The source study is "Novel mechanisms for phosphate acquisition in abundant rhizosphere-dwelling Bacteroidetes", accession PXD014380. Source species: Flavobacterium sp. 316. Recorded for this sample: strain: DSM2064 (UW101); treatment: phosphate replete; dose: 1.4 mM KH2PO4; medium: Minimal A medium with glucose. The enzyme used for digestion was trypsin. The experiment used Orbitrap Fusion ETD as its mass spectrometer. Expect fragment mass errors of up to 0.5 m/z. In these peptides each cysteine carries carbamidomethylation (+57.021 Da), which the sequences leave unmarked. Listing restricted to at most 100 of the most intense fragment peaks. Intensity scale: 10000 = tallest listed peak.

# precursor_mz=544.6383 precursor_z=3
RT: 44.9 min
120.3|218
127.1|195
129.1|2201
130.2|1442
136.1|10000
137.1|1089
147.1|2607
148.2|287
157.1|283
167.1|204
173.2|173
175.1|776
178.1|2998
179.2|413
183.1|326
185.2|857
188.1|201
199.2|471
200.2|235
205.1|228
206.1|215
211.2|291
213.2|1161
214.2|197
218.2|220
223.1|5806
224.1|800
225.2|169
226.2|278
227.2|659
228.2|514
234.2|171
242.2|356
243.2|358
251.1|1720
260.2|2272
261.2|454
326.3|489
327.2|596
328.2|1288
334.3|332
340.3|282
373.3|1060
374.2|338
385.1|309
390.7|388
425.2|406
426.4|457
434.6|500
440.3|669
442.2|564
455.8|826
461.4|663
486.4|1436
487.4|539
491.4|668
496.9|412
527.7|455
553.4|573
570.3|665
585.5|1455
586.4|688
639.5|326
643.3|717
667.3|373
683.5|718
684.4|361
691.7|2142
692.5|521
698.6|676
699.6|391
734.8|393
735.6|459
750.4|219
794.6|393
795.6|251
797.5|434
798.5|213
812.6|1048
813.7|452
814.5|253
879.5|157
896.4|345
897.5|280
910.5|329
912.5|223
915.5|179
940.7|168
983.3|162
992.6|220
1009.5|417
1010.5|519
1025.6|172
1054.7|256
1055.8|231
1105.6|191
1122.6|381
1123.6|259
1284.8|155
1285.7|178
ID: YSPDDNKNLVLLLK [high]
PTMs: none; Calculated monoisotopic mass: 1630.8930 Da; Mass error: +0.0 ppm; Intensity explained: 49%; Cleavages seen: 10 of 13; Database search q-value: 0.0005; Order not shown by the fragments: Y1-S2, L9-V10
Labelled peaks:
y1 147.1
y2 260.2
y3 373.3
y4 486.4
y6 698.6
y7 812.6
y8 940.7
y9 1054.7
y11 1284.8
y12++ 691.7
b2 251.1
y1-H2O 129.1
y2-NH3 243.2
a2 223.1
y5 or y10++ 585.5
Imm-Y 136.1
y3 M+1 374.2
y4 M+1 487.4
y6 M+1 699.6
y7 M+1 813.7